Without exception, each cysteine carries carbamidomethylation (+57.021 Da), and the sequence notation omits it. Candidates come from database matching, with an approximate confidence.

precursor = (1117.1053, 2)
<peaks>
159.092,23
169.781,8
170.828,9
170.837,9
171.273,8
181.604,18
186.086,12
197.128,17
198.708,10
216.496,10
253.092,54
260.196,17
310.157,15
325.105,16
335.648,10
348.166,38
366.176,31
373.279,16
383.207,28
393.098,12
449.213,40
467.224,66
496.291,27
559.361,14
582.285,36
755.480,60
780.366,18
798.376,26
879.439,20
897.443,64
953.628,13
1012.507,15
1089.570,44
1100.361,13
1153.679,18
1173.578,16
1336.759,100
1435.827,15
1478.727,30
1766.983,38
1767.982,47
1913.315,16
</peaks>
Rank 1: HDLTPSFVPSPSNVPVWIIK [high]
Modified residues: none; Calculated mass: 2232.1943 Da; Mass error: +0.8 ppm; Explained intensity: 75%; Bond coverage: 9 of 19; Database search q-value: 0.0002; Neutral mass: 2232.196 Da; Stretches of unproven order: H1-D2, P5-F7, P9-V14, P15-V16, I19-K20
Peaks accounted for:
mz,ion
1336.759,y12
467.224,b4
897.443,b8
755.480,y6
253.092,b2
1767.982,y16 isotope
449.213,b4-H2O
348.166,b3-H2O
1766.983,y16
582.285,PSPSNV internal
366.176,b3
1478.727,b14
383.207,PVW internal
496.291,PVWI internal
798.376,b7
159.092,imm(W)
879.439,b8-H2O
780.366,b7-H2O
197.128,VP internal
260.196,y2
373.279,y3
1435.827,y13
559.361,y4

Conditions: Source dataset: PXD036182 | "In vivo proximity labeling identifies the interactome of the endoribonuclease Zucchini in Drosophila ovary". Sample source (organism): Drosophila melanogaster. Proteolytic enzyme: trypsin. Acquisition: HCD on Orbitrap Eclipse.